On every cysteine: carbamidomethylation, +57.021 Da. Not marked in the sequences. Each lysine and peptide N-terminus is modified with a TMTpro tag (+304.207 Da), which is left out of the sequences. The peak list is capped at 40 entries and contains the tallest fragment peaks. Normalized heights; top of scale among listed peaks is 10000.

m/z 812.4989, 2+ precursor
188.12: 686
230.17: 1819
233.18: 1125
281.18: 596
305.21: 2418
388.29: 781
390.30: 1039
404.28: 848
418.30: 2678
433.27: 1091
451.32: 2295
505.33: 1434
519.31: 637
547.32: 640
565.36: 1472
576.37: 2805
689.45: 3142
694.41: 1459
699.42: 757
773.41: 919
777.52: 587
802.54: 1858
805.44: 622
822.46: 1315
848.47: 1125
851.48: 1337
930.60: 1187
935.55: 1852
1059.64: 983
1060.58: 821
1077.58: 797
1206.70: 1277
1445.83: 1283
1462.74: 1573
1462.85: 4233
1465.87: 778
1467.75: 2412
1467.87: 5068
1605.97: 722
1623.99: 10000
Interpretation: LSAILQENK (prob. 0.99)
PTMs: only the fixed ones
Molecular formula: C60[13C]14H128N14[15N]4O21
Theoretical neutral mass: 1622.9853 Da
Explained intensity: 55%
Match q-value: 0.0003
From protein: General vesicular transport factor p115 (USO1, A0A9F2R6Z6)
Protein positions: 861-869
Order not shown by the fragments: none
Matched peaks: whole tag (305.21) | a1 (390.30) | b1 (418.30) | y1 (451.32) | b2 (505.33) | y2 (565.36) | b3 (576.37) | b4 (689.45) | y3 (694.41) | b5 (802.54) | y4-NH3 (805.44) | y4 (822.46) | b6 (930.60) | y5 (935.55) | b7 (1059.64) | y8 (1206.70) | prec (1623.99)

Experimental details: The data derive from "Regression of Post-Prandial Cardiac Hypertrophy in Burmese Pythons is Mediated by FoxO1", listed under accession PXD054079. The specimen is from Python bivittatus. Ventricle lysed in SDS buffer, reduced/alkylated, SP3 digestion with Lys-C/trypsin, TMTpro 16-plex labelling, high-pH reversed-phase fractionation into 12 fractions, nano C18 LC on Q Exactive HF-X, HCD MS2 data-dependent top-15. Conditions of this sample: material: heart ventricle tissue; mixed: pooled feeding timepoints (TMT multiplex). The proteins were cleaved with trypsin. Instrument | Q Exactive HF-X. Multiply charged fragments may be listed at their singly charged m/z, since the data were charge-deconvoluted.